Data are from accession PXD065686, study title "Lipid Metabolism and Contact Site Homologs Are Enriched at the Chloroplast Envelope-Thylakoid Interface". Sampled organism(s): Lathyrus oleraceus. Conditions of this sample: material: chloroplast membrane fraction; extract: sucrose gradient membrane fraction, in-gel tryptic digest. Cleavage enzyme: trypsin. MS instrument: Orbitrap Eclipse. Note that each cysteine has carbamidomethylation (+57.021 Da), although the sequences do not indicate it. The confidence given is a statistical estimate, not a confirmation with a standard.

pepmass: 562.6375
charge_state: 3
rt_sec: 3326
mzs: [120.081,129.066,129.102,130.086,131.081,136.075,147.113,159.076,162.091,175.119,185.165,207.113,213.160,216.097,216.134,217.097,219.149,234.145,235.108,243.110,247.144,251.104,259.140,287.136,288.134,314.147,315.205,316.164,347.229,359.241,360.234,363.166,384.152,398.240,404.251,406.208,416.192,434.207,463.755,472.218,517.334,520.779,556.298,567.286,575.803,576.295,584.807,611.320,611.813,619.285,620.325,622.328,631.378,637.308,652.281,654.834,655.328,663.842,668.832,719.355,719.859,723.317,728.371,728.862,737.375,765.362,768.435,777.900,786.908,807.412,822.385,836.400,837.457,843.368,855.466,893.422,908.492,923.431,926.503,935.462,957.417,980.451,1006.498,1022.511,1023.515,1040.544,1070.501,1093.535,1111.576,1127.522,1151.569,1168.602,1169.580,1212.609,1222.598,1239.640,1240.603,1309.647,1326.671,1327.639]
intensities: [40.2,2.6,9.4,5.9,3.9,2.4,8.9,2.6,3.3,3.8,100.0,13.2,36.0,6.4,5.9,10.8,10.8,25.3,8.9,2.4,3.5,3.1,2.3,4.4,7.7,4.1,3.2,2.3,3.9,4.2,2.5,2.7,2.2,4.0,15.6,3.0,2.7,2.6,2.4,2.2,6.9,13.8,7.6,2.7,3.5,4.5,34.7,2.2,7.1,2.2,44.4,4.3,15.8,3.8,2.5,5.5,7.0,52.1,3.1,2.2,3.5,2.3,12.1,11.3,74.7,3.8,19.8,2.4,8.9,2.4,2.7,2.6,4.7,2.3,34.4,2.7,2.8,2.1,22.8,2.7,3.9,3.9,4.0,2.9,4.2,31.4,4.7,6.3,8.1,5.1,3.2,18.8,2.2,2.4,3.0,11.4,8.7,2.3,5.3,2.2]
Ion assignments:
147.113: y1 +K
234.145: y2 +S
347.229: y3 +L
404.251: y4 +G
517.334: y5 +L
631.378: y6 +N
768.435: y7 +H
855.466: y8 +S
926.503: y9 +A
463.755: y9^2
1040.544: y10 +N
520.779: y10^2
1111.576: y11 +A
556.298: y11^2
1168.602: y12 +G
584.807: y12^2
1239.640: y13 +A
620.325: y13^2
1326.671: y14 +S
663.842: y14^2
737.375: y15^2 +F
786.908: y16^2 +V
213.160: b2 +IV
1169.580: b12
129.102: y1-18
130.086: y1-17
216.134: y2-18
837.457: y8-18
908.492: y9-18
1023.515: y10-17
575.803: y12-18^2
576.295: y12-17^2
611.320: y13-18^2
611.813: y13-17^2
1309.647: y14-17
654.834: y14-18^2
655.328: y14-17^2
728.371: y15-18^2
728.862: y15-17^2
777.900: y16-18^2
1151.569: b12-18
185.165: a2
129.066: int. AG
131.081: int. SA-28
159.076: int. SA
207.113: int. FS-28
216.097: int. SAG
217.097: int. FS-18
219.149: int. VF-28
235.108: int. FS
243.110: int. GAN
247.144: int. VF
287.136: int. SAGA
314.147: int. AGAN
363.166: int. FSAG
398.240: int. NLGL
120.081: imm F
What it could be:
* IVFSAGANASHNLGLSK (confidence 99%)
Modifications: none; Formula: C74H120N22O23; Monoisotopic mass: 1684.8897 Da; From protein: Large ribosomal subunit protein uL22c (rpl22, P23408); Location: 133-149; Taxon: Pisum sativum; Measured neutral mass: 1684.891 Da; Order taken from the database: none